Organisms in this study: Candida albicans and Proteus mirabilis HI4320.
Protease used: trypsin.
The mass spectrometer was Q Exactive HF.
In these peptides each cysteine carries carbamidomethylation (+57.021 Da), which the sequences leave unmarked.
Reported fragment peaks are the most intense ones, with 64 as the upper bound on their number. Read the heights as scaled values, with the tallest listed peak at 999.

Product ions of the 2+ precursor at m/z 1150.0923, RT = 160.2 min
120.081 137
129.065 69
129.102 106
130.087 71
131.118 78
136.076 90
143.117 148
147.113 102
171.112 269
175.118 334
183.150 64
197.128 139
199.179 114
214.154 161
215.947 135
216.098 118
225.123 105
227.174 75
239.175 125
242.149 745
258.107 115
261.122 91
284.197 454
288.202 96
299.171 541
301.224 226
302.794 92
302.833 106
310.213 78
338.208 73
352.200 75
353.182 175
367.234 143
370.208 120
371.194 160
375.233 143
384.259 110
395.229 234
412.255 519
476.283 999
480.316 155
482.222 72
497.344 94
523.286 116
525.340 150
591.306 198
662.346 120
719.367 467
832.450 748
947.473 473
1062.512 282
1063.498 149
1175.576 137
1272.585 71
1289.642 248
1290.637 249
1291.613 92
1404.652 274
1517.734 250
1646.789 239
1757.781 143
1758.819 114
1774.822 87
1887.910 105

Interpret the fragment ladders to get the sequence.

The neutral mass of the precursor (m/z 1150.0923, 2+) is 2298.170 Da.

y-ion ladder, read starting at the C-terminus, from H2O plus a proton (19.018):
y1 175.118: +156.100 = R
y2 288.202: +113.084 = L/I
y3 375.233: +87.031 = S
y4 476.283: +101.050 = T
y5 591.306: +115.023 = D
y6 662.346: +71.040 = A
y7 719.367: +57.021 = G
y8 832.450: +113.083 = L/I
y9 947.473: +115.023 = D
y10 1062.512: +115.039 = D
y12 1289.642: +227.130 = a gap (could be A + R, or L/I + N, or Q + V, in either order)
y13 1404.652: +115.010 = D
y14 1517.734: +113.082 = L/I
y15 1646.789: +129.055 = E
From: last y ion; to: whole peptide (MH+); difference: 652.39 = a gap, left open

Here is the b series, read from the N-terminus and starting from a proton (1.007):
b2 171.112: +170.105 = a gap (could be A + V, or G + L/I, in either order)
b3 284.197: +113.085 = L/I
b4 412.255: +128.058 = Q
b5 525.340: +113.085 = L/I

Given the precursor mass, the b ion at 525.340 and the y ion at 1646.789 break bonds that are 128.06 apart: Q

Together the steps give [gap 170.105]LQLQELD[gap 227.130]DDLGADTSLR, with each open stretch written as its mass. L is written for L/I.

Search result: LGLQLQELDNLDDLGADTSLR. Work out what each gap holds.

170.105 Da is LG, whose residues add up to 170.106.
227.130 Da is NL, whose residues add up to 227.127.
Whole peptide: calculated 2298.170 Da, measured 2298.170.

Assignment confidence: near certain, 99%
Annotated peaks:
- 175.118: y1
- 288.202: y2
- 375.233: y3
- 476.283: y4
- 591.306: y5
- 662.346: y6
- 719.367: y7
- 832.450: y8
- 947.473: y9
- 1062.512: y10
- 1175.576: y11
- 1289.642: y12
- 1404.652: y13
- 1517.734: y14
- 1646.789: y15
- 1774.822: y16
- 1887.910: y17
- 171.112: b2
- 284.197: b3
- 412.255: b4
- 525.340: b5
- 1272.585: y12-NH3
- 395.229: b4-NH3
- 143.117: a2
- 384.259: a4
- 497.344: a5
- 129.065: internal-GA
- 214.154: internal-LQ-CO
- 242.149: internal-LQ
- 258.107: internal-QE
- 299.171: internal-GLQ
- 353.182: internal-LQE-H2O
- 370.208: internal-QLQ
- 371.194: internal-LQE
- 1290.637: y12 isotope